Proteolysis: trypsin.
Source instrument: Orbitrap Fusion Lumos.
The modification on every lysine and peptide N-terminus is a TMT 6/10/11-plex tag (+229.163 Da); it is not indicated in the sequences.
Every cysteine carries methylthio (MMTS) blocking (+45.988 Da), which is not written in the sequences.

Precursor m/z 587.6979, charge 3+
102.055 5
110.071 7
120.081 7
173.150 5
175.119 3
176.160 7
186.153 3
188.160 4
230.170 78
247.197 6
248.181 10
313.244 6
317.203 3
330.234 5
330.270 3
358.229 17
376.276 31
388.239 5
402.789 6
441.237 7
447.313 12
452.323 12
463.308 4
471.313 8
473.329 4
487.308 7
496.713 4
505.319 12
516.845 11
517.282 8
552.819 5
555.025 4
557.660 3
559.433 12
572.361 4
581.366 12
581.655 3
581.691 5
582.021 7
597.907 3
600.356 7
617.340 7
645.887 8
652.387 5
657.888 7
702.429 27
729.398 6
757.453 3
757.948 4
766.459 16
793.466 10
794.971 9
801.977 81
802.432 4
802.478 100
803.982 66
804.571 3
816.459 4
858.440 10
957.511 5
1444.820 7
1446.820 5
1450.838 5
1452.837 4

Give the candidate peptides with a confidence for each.
QLEEEVKAK (confidence 0.99)

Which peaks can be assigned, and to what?
mz,ion
376.276,y1
447.313,y2
804.571,y3
402.789,y3²⁺
452.323,y4²⁺
516.845,y5²⁺
581.366,y6²⁺
645.887,y7²⁺
702.429,y8²⁺
358.229,b1
471.313,b2
600.356,b3
729.398,b4
858.440,b5
957.511,b6
657.888,b7²⁺
330.234,a1
572.361,a3
581.691,parent-H2O³⁺
582.021,parent-NH3³⁺
102.055,imm. E
230.170,cleaved tag

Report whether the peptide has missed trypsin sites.
Missed cleavage count: 1; located after K7.